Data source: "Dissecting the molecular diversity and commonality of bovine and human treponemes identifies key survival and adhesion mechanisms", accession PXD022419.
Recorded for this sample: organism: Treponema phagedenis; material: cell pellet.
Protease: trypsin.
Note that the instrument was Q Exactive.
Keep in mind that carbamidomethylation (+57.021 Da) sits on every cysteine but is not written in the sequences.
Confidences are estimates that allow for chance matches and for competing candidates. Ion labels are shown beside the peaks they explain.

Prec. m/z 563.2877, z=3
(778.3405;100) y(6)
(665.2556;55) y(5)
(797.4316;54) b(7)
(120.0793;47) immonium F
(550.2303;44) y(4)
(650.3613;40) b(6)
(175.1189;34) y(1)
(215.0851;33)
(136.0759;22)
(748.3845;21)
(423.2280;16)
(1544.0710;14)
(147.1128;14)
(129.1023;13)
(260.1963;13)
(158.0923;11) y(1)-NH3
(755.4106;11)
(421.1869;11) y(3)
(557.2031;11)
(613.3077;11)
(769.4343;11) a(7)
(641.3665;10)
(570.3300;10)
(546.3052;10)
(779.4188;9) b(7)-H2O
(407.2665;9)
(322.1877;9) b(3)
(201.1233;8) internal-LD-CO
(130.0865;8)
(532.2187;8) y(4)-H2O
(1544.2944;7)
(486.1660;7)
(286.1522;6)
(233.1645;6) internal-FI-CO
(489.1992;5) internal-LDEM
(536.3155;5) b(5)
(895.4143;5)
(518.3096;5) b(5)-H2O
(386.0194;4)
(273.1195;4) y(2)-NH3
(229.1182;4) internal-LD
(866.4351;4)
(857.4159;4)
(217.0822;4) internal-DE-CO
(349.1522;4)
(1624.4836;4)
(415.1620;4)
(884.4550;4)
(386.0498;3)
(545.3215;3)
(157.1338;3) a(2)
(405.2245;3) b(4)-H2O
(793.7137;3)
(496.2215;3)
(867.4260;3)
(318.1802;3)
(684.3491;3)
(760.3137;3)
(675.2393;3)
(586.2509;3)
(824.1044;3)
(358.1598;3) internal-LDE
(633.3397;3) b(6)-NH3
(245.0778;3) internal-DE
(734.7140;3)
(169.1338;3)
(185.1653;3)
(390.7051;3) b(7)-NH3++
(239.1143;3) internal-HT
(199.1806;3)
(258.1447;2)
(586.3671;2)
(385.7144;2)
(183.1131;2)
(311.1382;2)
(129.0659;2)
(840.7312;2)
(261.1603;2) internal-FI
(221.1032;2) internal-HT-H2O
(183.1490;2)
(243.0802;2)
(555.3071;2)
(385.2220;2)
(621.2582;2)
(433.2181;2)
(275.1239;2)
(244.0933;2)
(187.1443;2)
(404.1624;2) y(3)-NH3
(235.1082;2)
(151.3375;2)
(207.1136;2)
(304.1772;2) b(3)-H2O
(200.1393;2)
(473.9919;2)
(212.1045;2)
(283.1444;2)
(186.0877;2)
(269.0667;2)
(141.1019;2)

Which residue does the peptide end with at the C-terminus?
The residue is arginine (R).

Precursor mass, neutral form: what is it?
The neutral mass is 1686.841 Da, from (m/z − 1.00728) × 3.

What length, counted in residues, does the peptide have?
It has 14 residues.

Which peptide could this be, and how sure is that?
AIHTLNFILDEMDR
Confidence in the match: 0.99

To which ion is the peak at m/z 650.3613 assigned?
The signal at m/z 650.3613 is annotated b(6): the first 6 residues (AIHTLN), charge 1+.